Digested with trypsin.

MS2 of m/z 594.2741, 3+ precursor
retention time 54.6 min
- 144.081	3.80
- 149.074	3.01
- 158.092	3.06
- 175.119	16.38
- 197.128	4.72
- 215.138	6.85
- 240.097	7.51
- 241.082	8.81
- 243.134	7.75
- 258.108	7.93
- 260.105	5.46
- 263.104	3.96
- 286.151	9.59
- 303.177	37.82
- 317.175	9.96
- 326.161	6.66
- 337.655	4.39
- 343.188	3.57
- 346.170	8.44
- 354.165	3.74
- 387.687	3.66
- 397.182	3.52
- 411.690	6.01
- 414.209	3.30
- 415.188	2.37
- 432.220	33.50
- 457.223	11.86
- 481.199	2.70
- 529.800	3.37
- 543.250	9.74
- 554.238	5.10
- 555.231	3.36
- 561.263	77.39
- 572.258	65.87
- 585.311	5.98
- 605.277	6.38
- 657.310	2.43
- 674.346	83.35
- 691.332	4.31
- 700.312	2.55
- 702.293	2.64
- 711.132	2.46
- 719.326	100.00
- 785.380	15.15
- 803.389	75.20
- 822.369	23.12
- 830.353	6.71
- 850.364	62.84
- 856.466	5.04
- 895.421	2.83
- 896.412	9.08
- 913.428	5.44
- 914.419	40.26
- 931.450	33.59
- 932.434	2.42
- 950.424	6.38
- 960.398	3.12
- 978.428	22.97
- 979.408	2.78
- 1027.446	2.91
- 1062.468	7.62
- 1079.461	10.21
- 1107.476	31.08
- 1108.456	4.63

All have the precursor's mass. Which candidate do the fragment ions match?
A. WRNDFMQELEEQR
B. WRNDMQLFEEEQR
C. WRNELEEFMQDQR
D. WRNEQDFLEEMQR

Final answer: A, WRNDFMQELEEQR. b and y ions matched: 15 for A, 8 for B, 4 for C and 5 for D.

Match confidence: 99%
Matched peaks:
- 158.092: y(1)-17
- 175.119: y(1)
- 215.138: int EL-28
- 240.097: int QE-18
- 243.134: int EL
- 258.108: int QE
- 260.105: int MQ
- 263.104: int DF
- 286.151: y(2)-17
- 303.177: y(2)
- 326.161: b(2)-17
- 343.188: b(2)
- 414.209: y(3)-18
- 432.220: y(3)
- 481.199: b(7)-17^2+
- 543.250: y(4)-18
- 554.238: b(8)^2+
- 555.231: b(4)-17
- 561.263: y(4)
- 572.258: b(4)
- 605.277: y(9)^2+
- 674.346: y(5)
- 691.332: a(5)
- 702.293: b(5)-17
- 719.326: b(5)
- 785.380: y(6)-18
- 803.389: y(6)
- 822.369: a(6)
- 850.364: b(6)
- 914.419: y(7)-17
- 931.450: y(7)
- 950.424: a(7)
- 978.428: b(7)
- 1107.476: b(8)